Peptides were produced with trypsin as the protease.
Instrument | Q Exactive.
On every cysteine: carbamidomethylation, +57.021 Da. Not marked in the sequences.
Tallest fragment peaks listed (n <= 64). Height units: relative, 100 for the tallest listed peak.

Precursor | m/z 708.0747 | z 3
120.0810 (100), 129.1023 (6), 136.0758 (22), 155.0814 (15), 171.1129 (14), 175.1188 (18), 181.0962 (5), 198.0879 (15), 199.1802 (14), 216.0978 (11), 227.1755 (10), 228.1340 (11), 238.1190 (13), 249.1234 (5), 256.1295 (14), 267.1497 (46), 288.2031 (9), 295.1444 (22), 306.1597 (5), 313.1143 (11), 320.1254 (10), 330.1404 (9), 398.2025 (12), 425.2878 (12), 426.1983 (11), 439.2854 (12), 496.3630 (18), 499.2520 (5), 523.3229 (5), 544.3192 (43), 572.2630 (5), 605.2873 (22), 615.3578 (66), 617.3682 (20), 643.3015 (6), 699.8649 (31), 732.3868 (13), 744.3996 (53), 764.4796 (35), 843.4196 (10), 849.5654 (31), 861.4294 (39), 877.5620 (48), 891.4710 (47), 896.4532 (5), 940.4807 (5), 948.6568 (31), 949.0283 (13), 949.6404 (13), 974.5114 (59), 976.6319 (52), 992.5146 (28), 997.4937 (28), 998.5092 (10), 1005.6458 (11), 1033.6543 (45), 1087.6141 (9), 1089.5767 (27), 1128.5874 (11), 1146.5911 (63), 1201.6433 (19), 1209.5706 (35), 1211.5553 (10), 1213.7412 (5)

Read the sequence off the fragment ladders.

A neutral mass of 2121.202 Da follows from the precursor at m/z 708.0747 with charge 3+.

y ions: C-terminus first, starting mass water plus a proton (19.018):
y1 175.1188: +156.1010 = R
y2 288.2031: +113.0843 = L/I
y? 544.3192: +256.1161 = maybe Q + Q
y? 615.3578: +71.0386 = A
y? 744.3996: +129.0418 = E
y? 891.4710: +147.0714 = F
y? 992.5146: +101.0436 = T
y? 1089.5767: +97.0621 = P
y? 1146.5911: +57.0144 = G
Taking the last y ion from MH+ leaves 975.62 = a stretch of undetermined residues

b-ion series, N-terminus onward, starting at 1.007 (a proton):
b2 227.1755: +226.1682 = maybe L/I + L/I
b4 496.3630: +269.1875 = a gap consistent with L/I + R
b? 764.4796: +268.1166 = a gap consistent with H + M
b? 877.5620: +113.0824 = L/I
b? 976.6319: +99.0699 = V
b? 1033.6543: +57.0224 = G

Together the steps give <gap 226.1682><gap 269.1875><gap 268.1166>LVGPTFEA<gap 256.1161>LR, with each open stretch written as its mass. Any L could be I.

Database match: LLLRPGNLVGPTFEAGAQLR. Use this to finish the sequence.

LL weighs 226.168, for the gap of 226.1682.
LR weighs 269.185, for the gap of 269.1875.
PGN weighs 268.117, for the gap of 268.1166.
GAQ weighs 256.117, for the gap of 256.1161.
The whole peptide comes to 2121.206 Da, against 2121.202 measured.

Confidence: 0.99
Interpreted peaks:
- y1+, 175.1188
- y2+, 288.2031
- y5+, 544.3192
- y6+, 615.3578
- y7+, 744.3996
- y8+, 891.4710
- y9+, 992.5146
- y10+, 1089.5767
- y11+, 1146.5911
- b2+, 227.1755
- b4+, 496.3630
- b7+, 764.4796
- b8+, 877.5620
- b8++, 439.2854
- b9+, 976.6319
- b10+, 1033.6543
- y9-H2O+, 974.5114
- y11-H2O+, 1128.5874
- b12-H2O+, 1213.7412
- a2+, 199.1802
- a8+, 849.5654
- int(PG), 155.0814
- int(NL), 228.1340
- int(GPT-H2O), 238.1190
- int(TF), 249.1234
- int(GPT), 256.1295
- F immonium, 120.0810
Further peaks fit a co-eluting peptide: FFVDFGAEPDGPSLAHEMR (3+, m/z 708.00): b2+ 295.1444, y2+ 306.1597, y4+ 572.2630, y5+ 643.3015, y7+ 843.4196, y9+ 997.4937, y11+ 1209.5706